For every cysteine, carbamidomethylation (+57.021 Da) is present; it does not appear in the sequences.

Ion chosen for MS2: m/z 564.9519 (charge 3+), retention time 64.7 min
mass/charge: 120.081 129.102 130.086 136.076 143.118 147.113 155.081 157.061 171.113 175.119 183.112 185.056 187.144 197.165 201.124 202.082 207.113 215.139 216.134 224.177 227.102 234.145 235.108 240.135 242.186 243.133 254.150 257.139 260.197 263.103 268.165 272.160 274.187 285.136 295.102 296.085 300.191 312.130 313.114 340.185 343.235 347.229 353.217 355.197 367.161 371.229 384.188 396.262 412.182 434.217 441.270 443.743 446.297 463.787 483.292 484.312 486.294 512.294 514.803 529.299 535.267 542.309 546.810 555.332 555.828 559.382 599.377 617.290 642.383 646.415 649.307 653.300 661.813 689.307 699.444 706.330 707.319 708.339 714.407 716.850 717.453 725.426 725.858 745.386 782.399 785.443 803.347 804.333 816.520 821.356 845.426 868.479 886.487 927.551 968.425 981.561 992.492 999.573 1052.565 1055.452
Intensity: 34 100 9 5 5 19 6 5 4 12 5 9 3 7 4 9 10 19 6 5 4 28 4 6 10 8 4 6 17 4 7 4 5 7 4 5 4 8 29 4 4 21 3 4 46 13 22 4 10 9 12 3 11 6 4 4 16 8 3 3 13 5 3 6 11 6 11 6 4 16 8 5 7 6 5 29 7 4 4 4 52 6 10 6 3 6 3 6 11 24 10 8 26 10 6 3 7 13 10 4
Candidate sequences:
* LEKPGLSFDGNTCVR (99%)
PTMs: only the fixed ones
Molecular formula: C72H117N21O24S
Intensity explained: 25%
Source protein: MAM domain-containing protein (NEMVEDRAFT_v1g207188, A7S5N4)
Taxon: Nematostella vectensis
Observed mass: 1691.834 Da
Peaks accounted for:
  175.12 y1
  274.19 y2
  434.22 y3
  535.27 y4
  649.31 y5
  706.33 y6
  821.36 y7
  968.43 y8
  1055.45 y9
  661.81 y12(2+)
  725.86 y13(2+)
  243.13 b2
  371.23 b3
  725.43 b7
  689.31 y6-NH3
  803.35 y7-H2O
  804.33 y7-NH3
  653.30 y12-NH3(2+)
  716.85 y13-H2O(2+)
  353.22 b3-H2O
  254.15 b5-H2O(2+)
  215.14 a2
  343.24 a3
  268.17 int. PGL
  355.20 int. EKP
  396.26 int. KPGL
  617.29 int. PGLSFD
  120.08 imm F

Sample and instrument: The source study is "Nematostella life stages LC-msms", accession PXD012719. Organism: Nematostella vectensis. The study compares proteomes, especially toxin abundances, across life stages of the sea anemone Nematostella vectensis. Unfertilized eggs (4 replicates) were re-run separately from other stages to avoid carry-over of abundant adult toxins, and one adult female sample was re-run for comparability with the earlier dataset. Enzyme: trypsin. Acquisition details: instrument Q Exactive, fragmentation HCD.